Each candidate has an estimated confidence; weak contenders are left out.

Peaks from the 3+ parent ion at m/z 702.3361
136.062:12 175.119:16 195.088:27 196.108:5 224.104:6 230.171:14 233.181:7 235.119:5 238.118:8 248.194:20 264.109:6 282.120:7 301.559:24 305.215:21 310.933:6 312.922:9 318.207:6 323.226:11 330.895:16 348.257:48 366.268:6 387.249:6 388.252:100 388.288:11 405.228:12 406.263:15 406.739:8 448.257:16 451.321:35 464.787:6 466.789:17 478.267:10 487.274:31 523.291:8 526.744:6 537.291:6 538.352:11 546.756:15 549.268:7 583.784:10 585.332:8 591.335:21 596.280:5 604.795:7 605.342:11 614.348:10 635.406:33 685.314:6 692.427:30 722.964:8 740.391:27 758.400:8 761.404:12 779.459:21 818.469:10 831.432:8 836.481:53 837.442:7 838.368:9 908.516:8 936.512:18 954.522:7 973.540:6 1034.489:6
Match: (tmtpro)-T(ph)PEGS(ph)PVHGSGPSK(tmtpro) (prob. 99%)
Modifications: a TMTpro tag on the N-terminus, phosphorylation on T1, phosphorylation on S5 and a TMTpro tag on K14
Molecular formula: C72[13C]14H141N19[15N]4O33P2
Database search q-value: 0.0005
Protein match: Adenomatous polyposis coli protein 2 (Apc2, Q9Z1K7)
Species: Mus musculus
Order taken from the database: T1-S5, P6-V7
Peak labels:
136.062 12 unassigned
175.119 16 unassigned
195.088 27 unassigned
196.108 5 unassigned
224.104 6 unassigned
230.171 14 unassigned
233.181 7 unassigned
235.119 5 unassigned
238.118 8 unassigned
248.194 20 unassigned
264.109 6 int HGS-H2O
282.120 7 int HGS
301.559 24 unassigned
305.215 21 cleaved tag
310.933 6 unassigned
312.922 9 unassigned
318.207 6 y3(2+)
323.226 11 unassigned
330.895 16 unassigned
348.257 48 unassigned
366.268 6 unassigned
387.249 6 unassigned
388.252 100 unassigned
388.288 11 unassigned
405.228 12 unassigned
406.263 15 unassigned
406.739 8 unassigned
448.257 16 unassigned
451.321 35 y1
464.787 6 unassigned
466.789 17 unassigned
478.267 10 y7-H2O(2+)
487.274 31 y7(2+)
523.291 8 unassigned
526.744 6 unassigned
537.291 6 unassigned
538.352 11 y2
546.756 15 unassigned
549.268 7 unassigned
583.784 10 unassigned
585.332 8 y9(2+)
591.335 21 unassigned
596.280 5 unassigned
604.795 7 unassigned
605.342 11 unassigned
614.348 10 b3-H3PO4
635.406 33 y3
685.314 6 unassigned
692.427 30 y4
722.964 8 unassigned
740.391 27 unassigned
758.400 8 unassigned
761.404 12 y13-H3PO4(2+)
779.459 21 y5
818.469 10 y6-H2O
831.432 8 unassigned
836.481 53 y6
837.442 7 unassigned
838.368 9 b5-H3PO4
908.516 8 unassigned
936.512 18 unassigned
954.522 7 unassigned
973.540 6 y7
1034.489 6 b7-H3PO4

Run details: Source organism: Mus musculus. Recorded for this sample: material: brain. The sample was digested using trypsin. Peptides were fragmented with HCD and the spectra were recorded on Q Exactive HF.